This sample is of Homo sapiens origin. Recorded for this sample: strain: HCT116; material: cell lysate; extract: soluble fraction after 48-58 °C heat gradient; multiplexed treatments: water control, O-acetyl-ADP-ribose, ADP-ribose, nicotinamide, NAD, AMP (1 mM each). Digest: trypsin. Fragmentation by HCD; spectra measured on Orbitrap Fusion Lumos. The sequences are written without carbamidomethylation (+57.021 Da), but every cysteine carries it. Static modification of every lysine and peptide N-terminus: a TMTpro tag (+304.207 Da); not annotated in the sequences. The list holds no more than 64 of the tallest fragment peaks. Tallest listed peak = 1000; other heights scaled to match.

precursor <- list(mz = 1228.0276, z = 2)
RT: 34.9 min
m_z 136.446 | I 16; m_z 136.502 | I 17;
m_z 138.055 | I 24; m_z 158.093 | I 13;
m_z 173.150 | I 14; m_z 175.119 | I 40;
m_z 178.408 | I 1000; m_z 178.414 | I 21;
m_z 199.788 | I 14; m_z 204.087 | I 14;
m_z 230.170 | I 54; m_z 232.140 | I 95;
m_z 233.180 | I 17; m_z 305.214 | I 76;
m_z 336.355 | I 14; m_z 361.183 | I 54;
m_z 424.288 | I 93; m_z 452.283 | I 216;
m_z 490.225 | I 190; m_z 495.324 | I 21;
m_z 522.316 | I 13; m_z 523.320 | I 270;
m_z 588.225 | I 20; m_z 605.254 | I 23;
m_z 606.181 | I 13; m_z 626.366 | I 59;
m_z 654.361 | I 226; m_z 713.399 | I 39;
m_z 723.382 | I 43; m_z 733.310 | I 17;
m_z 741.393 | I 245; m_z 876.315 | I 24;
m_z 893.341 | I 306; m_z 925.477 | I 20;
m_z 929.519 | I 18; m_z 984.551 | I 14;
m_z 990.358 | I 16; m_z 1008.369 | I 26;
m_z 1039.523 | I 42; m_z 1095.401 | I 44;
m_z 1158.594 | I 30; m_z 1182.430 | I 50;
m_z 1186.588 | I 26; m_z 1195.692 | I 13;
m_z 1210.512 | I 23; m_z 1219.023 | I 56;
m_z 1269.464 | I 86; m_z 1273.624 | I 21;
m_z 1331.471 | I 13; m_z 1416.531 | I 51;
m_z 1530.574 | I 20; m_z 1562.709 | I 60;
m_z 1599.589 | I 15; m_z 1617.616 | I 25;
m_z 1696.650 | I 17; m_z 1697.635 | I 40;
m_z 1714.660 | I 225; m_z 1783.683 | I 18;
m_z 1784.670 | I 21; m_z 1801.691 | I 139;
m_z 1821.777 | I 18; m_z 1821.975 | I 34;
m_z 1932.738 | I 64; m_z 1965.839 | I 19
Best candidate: FAMSPSNFSSSDCQDEEGR
How sure: secure
Chemical formula: C94[13C]7H152N26[15N]2O39S2
Theoretical neutral mass: 2454.0388 Da
Precursor mass error: +0.7 ppm
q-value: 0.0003
Protein match: DNA polymerase subunit gamma-2 (POLG2, Q9UHN1)
Species: Homo sapiens
Observed mass: 2454.041 Da
Stretches of unproven order: none
What each peak is: y1-NH3+ (158.093), y1+ (175.119), y2+ (232.140), whole tag (305.214), y3+ (361.183), a1+ (424.288), b1+ (452.283), y4+ (490.225), a2+ (495.324), b2+ (523.320), y5-NH3+ (588.225), y5+ (605.254), a3+ (626.366), b3+ (654.361), a4+ (713.399), b4-H2O+ (723.382), y6+ (733.310), b4+ (741.393), y7-NH3+ (876.315), y7+ (893.341), b6+ (925.477), y8-H2O+ (990.358), y8+ (1008.369), b7+ (1039.523), y9+ (1095.401), a8+ (1158.594), y10+ (1182.430), b8+ (1186.588), prec-H2O++ (1219.023), y11+ (1269.464), b9+ (1273.624), y12+ (1416.531), y13+ (1530.574), b12+ (1562.709), y14-H2O+ (1599.589), y14+ (1617.616), y15-H2O+ (1696.650), y15-NH3+ (1697.635), y15+ (1714.660), y16-H2O+ (1783.683), y16-NH3+ (1784.670), y16+ (1801.691), y17+ (1932.738), b15+ (1965.839)